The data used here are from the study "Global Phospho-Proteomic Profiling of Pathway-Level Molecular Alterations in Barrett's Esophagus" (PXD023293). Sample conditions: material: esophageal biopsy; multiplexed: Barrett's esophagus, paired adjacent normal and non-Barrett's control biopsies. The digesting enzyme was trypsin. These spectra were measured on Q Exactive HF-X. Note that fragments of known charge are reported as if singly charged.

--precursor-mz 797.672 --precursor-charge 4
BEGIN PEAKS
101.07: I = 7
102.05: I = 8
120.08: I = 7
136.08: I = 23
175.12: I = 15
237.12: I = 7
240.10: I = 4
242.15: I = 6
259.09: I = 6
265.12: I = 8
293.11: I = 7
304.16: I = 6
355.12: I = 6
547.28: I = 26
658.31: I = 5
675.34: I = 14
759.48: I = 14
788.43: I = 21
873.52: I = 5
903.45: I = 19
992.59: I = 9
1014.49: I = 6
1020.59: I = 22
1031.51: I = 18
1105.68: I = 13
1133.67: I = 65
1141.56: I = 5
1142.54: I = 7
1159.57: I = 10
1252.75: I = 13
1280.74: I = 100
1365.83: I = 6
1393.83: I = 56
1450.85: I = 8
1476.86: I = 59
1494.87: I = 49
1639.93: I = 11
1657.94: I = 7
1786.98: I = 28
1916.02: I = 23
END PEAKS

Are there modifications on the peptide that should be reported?
Yes, it bears a TMT 6/10/11-plex tag on the N-terminus and a TMT 6/10/11-plex tag on K2.

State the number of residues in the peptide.
Number of residues: 23.

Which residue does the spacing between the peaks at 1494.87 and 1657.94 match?
Here the gap is 163.07, a match for tyrosine (Y) with its residue mass of 163.06.

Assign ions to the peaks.
mz,ion
175.12,y1
304.16,y2
547.28,y5
675.34,y6
788.43,y7
903.45,y8
1031.51,y9
1159.57,y10
759.48,b3
873.52,b4
1020.59,b5
1133.67,b6
1280.74,b7
1393.83,b8
1494.87,b9
1657.94,b10
1786.98,b11
1916.02,b12
237.12,y4-17(2+)
658.31,y6-17
1014.49,y9-17
1141.56,y10-18
1142.54,y10-17
1476.86,b9-18
1639.93,b10-18
992.59,a5
1105.68,a6
1252.75,a7
1365.83,a8
242.15,int(LQ)
259.09,int(EE)
265.12,int(TY)
293.11,int(YE)
101.07,immonium Q
102.05,immonium E
120.08,immonium F
136.08,immonium Y

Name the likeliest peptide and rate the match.
(+229.16)-GK(+229.16)DNFLFITYEELQQDLQGSVER
How sure: 99%